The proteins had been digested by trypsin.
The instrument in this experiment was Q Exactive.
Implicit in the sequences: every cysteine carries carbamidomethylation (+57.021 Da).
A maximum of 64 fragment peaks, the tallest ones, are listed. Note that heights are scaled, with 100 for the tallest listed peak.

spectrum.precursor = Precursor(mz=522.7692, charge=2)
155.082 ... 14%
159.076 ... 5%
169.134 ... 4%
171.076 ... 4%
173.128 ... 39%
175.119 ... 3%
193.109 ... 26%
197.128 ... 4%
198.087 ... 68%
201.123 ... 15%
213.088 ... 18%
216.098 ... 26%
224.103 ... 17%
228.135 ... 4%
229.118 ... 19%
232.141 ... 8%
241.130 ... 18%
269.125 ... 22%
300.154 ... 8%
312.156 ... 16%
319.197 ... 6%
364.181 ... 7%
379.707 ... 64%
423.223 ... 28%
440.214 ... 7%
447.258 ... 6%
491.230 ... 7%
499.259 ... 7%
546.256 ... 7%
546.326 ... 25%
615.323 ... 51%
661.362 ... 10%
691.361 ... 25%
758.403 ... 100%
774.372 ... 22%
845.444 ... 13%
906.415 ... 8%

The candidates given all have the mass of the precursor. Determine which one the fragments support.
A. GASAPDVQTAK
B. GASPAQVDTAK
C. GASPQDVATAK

GASAPDVQTAK, labeled A. Ion matches (b and y): 7 for A, 3 for B and 2 for C.

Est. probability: 0.99
Annotated peaks:
mz,ion
159.076,int(AS)
198.087,b3-H2O
201.123,y2-NH3
213.088,int(PD)
216.098,b3
228.135,int(VQ)
269.125,b4-H2O
312.156,int(PDV)
319.197,y3
379.707,y7^2
440.214,int(PDVQ)
447.258,y4
546.326,y5
661.362,y6
758.403,y7